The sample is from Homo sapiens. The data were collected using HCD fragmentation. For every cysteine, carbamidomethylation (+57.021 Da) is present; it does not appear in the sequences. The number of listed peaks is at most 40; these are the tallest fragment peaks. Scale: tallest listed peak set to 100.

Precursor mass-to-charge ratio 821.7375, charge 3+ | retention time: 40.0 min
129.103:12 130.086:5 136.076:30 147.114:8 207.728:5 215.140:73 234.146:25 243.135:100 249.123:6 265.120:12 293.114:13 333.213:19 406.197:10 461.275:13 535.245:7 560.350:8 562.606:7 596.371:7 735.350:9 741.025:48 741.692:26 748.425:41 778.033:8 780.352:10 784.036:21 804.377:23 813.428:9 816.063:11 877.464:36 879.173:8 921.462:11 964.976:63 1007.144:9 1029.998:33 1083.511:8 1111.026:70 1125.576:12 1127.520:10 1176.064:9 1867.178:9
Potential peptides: {"LEYESSEKEKDTFESTVQVSK": "confident"}
Modified residues: none
Calculated monoisotopic mass: 2462.1700 Da
Precursor error: +8.4 ppm
Intensity explained: 78%
Backbone bonds with an ion: 14 of 20
Source protein: Phosphatidylinositol-3,5-bisphosphate 3-phosphatase MTMR14 (MTMR14, Q8NCE2)
Position in protein: 92-112
Taxon: Homo sapiens
Order taken from the database: S6-E7, K8-D11, T12-F13, S15-T16
Assignments:
129.10	y1-H2O
130.09	y1-NH3
136.08	imm. Y
147.11	y1
215.14	a2
234.15	y2
243.14	b2
249.12	internal TF
265.12	internal EY-CO
293.11	internal EY
333.21	y3
406.20	b3
461.28	y4
535.25	b4
560.35	y5
741.03	y19+++
748.43	y7
784.04	y20+++
813.43	y14++
816.06	prec-NH3+++
877.46	y8
921.46	y16++
964.98	y17++
1111.03	y19++
1125.58	y10